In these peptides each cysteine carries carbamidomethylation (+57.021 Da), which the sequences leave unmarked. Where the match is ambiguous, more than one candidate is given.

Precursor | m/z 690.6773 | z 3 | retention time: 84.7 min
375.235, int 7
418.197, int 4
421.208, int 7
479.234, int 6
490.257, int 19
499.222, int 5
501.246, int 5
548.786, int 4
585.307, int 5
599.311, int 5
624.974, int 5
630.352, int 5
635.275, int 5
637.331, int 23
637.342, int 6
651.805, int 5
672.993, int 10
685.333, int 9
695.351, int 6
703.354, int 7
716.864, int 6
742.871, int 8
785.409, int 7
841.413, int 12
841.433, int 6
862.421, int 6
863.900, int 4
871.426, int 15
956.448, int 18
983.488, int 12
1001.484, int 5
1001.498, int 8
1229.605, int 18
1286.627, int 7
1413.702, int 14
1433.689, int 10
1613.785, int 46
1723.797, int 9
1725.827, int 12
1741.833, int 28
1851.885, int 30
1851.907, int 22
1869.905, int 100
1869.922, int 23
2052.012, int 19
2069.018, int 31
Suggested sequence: SIQQEADKTLDGFFDLSR, probability 99%
Formula: C90H140N24O32
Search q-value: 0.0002
Measured neutral mass: 2069.010 Da
Residues the ladder does not order: S1-I2, D7-T9, L16-R18
Ion assignments: 1869.905 y16, 1613.785 y14, 1851.885 y16-18, 1741.833 y15, 637.331 y5, 490.257 y4, 1229.605 b11, 956.448 y8, 871.426 y15^2, 1413.702 y12, 983.488 b9-18, 841.413 y7, 1433.689 b13, 1723.797 y15-18, 742.871 y13^2, 375.235 y3, 421.208 y7^2, 1286.627 b12, 862.421 y15-18^2, 501.246 b9^2, 1001.484 b9, 548.786 b10-18^2

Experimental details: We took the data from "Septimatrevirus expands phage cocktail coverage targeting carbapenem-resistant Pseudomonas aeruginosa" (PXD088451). Digested with trypsin. Source instrument: timsTOF HT.